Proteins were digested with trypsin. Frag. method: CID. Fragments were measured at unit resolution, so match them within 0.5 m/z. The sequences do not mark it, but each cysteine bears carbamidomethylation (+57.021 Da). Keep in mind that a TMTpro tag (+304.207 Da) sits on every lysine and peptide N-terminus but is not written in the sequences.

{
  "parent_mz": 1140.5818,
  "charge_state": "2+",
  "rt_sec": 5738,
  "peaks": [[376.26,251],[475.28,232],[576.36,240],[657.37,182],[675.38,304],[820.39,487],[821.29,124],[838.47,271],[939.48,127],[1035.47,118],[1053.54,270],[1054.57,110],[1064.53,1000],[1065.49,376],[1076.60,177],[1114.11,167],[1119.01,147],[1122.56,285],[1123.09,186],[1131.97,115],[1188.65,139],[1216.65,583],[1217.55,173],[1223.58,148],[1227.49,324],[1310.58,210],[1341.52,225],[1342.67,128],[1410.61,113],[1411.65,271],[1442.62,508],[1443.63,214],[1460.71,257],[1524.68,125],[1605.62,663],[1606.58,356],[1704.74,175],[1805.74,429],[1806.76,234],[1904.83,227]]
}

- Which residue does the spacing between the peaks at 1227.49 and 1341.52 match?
  The peaks are 114.03 apart, matching asparagine (N) with residue mass 114.04.

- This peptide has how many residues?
  17 residues in total.

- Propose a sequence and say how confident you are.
  AVTVYTNYPFPGETFNR
P(correct): 99%
Alternative assignments: none

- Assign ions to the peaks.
  376.26 b1, 475.28 b2, 576.36 b3, 657.37 b4-H2O, 675.38 b4, 820.39 y7, 821.29 y7 13C, 838.47 b5, 939.48 b6, 1035.47 b7-H2O, 1053.54 b7, 1054.57 b7 13C, 1064.53 y9, 1065.49 y9 13C, 1188.65 a8, 1216.65 b8, 1217.55 b8 13C, 1227.49 y10, 1341.52 y11, 1342.67 y11 13C, 1442.62 y12, 1443.63 y12 13C, 1460.71 b10, 1605.62 y13, 1606.58 y13 13C, 1704.74 y14, 1805.74 y15, 1806.76 y15 13C, 1904.83 y16

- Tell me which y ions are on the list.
  y7, y9, y10, y11, y12, y13, y14, y15 and y16.

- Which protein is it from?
  Glycogen debranching enzyme (AGL, P35573), residues 43 to 59.